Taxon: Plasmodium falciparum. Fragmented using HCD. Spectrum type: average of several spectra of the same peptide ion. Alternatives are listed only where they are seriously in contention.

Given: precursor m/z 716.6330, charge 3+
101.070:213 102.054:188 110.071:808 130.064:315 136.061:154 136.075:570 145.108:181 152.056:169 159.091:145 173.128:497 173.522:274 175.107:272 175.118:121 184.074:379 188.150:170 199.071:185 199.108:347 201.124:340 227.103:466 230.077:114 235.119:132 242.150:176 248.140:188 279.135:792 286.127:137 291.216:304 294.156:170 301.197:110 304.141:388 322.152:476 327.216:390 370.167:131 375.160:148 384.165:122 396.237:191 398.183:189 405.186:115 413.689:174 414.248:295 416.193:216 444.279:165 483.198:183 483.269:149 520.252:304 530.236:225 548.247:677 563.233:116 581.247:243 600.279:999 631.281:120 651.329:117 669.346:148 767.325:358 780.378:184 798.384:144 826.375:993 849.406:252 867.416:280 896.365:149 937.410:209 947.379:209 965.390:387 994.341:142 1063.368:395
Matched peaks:
  600.279 y5
  826.375 y7
  110.071 immonium H
  279.135 y2
  548.247 internal PEPSH
  136.075 immonium Y
  322.152 internal PSH
  1063.368 b7-H2O
  327.216 b2-H3PO4
  304.141 internal PSH-H2O
  767.325 b5-H3PO4
  414.248 b3-H3PO4
  581.247 b4-H3PO4
  416.193 y3
  101.070 immonium Q
  937.410 y8-NH3
  398.183 y3-H2O
  102.054 immonium E
  145.108 intact tag
  413.689 y7²⁺
  896.365 b6-H3PO4
  159.091 immonium W
  994.341 b6
Peptide matches:
1. (itraq4)-LS(ph)SS(ph)WESLQPEPSHPY - 0.75
2. (itraq4)-LSS(ph)S(ph)WESLQPEPSHPY - 0.20
Same sequence; the site is what is uncertain.